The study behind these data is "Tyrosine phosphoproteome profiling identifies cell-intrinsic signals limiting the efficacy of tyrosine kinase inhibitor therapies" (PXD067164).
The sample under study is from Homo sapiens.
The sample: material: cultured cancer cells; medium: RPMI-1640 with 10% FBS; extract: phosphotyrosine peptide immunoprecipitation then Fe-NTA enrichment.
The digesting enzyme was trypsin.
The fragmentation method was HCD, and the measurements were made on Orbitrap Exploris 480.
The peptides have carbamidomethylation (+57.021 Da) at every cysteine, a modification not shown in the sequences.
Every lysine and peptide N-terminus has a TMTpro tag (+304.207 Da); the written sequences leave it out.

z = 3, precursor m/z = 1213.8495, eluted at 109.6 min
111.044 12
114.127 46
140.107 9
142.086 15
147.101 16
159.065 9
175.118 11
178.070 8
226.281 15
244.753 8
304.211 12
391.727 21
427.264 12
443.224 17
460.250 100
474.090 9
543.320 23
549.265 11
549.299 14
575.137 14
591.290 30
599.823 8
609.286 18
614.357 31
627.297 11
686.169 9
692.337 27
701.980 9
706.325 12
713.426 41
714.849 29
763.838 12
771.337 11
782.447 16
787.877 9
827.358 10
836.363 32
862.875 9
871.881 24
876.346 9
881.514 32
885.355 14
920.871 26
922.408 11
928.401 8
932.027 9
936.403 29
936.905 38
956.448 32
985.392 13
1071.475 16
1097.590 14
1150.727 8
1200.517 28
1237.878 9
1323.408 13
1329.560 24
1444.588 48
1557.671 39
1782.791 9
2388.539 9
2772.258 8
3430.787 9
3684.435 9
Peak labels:
  175.12 y1
  460.25 y4
  591.29 y5
  692.34 y6
  956.45 y8
  1071.48 y9
  1200.52 y10
  1329.56 y11
  1444.59 y12
  1557.67 y13
  543.32 b2
  614.36 b3
  713.43 b4
  706.33 b10++
  763.84 b11++
  885.36 b12++
  920.87 b13++
  985.39 b14++
  443.22 y4-NH3
  782.45 b5-H3PO4
  391.73 b5-H3PO4++
  881.51 b6-H3PO4
  1097.59 b8-H3PO4
  549.30 b8-H3PO4++
  599.82 b9-H3PO4++
  714.85 b11-H3PO4++
  836.36 b12-H3PO4++
  876.35 b12-H2O++
  871.88 b13-H3PO4++
  936.40 b14-H3PO4++
  474.09 int DDY(ph)
  575.14 int TDDY(ph)
  936.91 b14-H3PO4++ 13C
Ranking: {"THAVS(ph)VSETDDY(ph)AEIIDEEDTYTMPSTR": "95%"}
Mods: phosphorylation on S5 and phosphorylation on Y12 | Share of listed intensity explained: 70% | Bonds covered: 18 of 27 | From protein: Focal adhesion kinase 1 (PTK2, Q05397) | Position in protein: 386-413 | Species: Homo sapiens | Observed mass: 3638.527 Da | Residues the ladder does not order: T1-H2, S5-D10, T21-Y22, P25-T27